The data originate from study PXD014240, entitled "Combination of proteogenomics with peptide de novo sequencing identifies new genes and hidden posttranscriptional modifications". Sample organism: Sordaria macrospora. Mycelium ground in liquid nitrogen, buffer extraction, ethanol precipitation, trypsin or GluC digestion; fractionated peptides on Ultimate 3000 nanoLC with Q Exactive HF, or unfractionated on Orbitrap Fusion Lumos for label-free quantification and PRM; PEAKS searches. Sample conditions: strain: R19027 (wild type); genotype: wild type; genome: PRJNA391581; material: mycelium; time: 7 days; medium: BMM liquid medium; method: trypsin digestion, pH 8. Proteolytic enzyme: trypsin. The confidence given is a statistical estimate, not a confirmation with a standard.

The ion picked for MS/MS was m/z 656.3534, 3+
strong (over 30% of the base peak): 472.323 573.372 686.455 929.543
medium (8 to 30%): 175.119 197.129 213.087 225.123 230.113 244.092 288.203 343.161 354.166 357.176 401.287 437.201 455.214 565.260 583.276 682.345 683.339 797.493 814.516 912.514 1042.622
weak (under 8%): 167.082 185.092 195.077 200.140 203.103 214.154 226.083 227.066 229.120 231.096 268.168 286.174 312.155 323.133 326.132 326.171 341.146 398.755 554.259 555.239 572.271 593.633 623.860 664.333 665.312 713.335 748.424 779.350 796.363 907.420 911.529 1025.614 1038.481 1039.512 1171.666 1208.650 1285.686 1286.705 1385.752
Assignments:
mz,ion
175.119,y1
288.203,y2
401.287,y3
472.323,y4
573.372,y5
686.455,y6
814.516,y7
929.543,y8
1042.622,y9
225.123,b2
354.166,b3
455.214,b4
583.276,b5
682.345,b6
797.493,y7-NH3
398.755,y7-H2O++
911.529,y8-H2O
912.514,y8-NH3
437.201,b4-H2O
565.260,b5-H2O
664.333,b6-H2O
665.312,b6-NH3
779.350,b7-H2O
907.420,b8-H2O
197.129,a2
326.171,a3
203.103,int(ET-CO)
213.087,int(ET-H2O)
229.120,int(ID)
230.113,int(TQ)
231.096,int(ET)
244.092,int(DQ)
268.168,int(LTA-H2O)
286.174,int(LTA)
343.161,int(QVD)
357.176,int(DQI)
Top candidate: (-17.03)-QLETQVDQIDQLTALIR (0.99)
Mods: cyclisation to pyroglutamate on the N-terminus
Error: +0.6 ppm
Residues whose order the peaks leave open: Q1-L2, D7-Q8